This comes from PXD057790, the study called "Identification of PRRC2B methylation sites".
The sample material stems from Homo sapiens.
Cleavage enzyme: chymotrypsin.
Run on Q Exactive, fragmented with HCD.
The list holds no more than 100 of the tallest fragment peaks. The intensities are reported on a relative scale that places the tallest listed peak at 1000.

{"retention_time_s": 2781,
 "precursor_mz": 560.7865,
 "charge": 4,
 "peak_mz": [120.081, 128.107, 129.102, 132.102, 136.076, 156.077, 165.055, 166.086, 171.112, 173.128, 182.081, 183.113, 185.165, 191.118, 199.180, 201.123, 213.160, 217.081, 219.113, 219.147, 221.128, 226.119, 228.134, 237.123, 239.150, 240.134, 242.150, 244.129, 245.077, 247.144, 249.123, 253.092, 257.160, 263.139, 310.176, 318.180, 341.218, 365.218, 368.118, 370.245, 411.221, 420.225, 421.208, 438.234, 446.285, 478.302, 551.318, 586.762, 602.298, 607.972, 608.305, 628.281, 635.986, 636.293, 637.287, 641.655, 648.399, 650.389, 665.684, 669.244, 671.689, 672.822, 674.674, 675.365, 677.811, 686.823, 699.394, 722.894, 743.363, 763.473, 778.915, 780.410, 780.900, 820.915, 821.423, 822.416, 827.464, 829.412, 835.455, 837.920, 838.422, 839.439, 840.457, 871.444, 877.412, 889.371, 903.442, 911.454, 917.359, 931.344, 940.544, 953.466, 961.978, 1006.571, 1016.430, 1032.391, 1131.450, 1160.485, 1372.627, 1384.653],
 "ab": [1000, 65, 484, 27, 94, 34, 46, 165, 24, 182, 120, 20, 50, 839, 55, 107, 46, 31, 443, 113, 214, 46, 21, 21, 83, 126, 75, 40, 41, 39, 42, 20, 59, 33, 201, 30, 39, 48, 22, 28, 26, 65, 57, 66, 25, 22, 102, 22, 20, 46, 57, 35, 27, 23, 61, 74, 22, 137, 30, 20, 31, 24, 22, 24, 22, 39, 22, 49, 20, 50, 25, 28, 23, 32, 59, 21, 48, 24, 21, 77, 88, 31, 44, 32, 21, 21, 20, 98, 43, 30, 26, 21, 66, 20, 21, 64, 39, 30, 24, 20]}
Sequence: AFVTFDDHDSVDKIVIQKY
Probability correct: 0.99
Alternative assignments: none
Formula: C103H154N24O32; Calculated monoisotopic mass: 2239.1161 Da; Cleavages seen: 13 of 18; Precursor neutral mass: 2239.117 Da; Order not fixed by the main ion series: A1-F2, H8-D12
Identified fragments: 120.081 -> imm F, 191.118 -> a2, 219.113 -> b2, 221.128 -> internal-TF-CO, 310.176 -> y2, 173.128 -> internal-VT-CO, 650.389 -> y5, 182.081 -> y1, 219.147 -> internal-FV-CO, 201.123 -> internal-VT, 551.318 -> y4, 911.454 -> y15++, 136.076 -> imm Y, 838.422 -> y14++ isotope, 837.920 -> y14++, 242.150 -> internal-IQ, 641.655 -> y16+++, 961.978 -> y16++, 438.234 -> y3, 420.225 -> y3-H2O, 257.160 -> internal-QK, 421.208 -> y3-NH3, 608.305 -> y15+++ isotope, 185.165 -> internal-IV-CO, 763.473 -> y6, 722.894 -> y12++, 213.160 -> internal-IV, 607.972 -> y15+++, 249.123 -> internal-TF, 244.129 -> internal-DK, 247.144 -> internal-FV, 341.218 -> internal-VIQ, 318.180 -> b3, 370.245 -> internal-IQK, 780.410 -> y13++, 446.285 -> y7++, 829.412 -> y14-NH3++, 368.118 -> internal-DDH, 674.674 -> y17+++, 953.466 -> y16-NH3++, 183.113 -> internal-VT-H2O, 253.092 -> internal-DH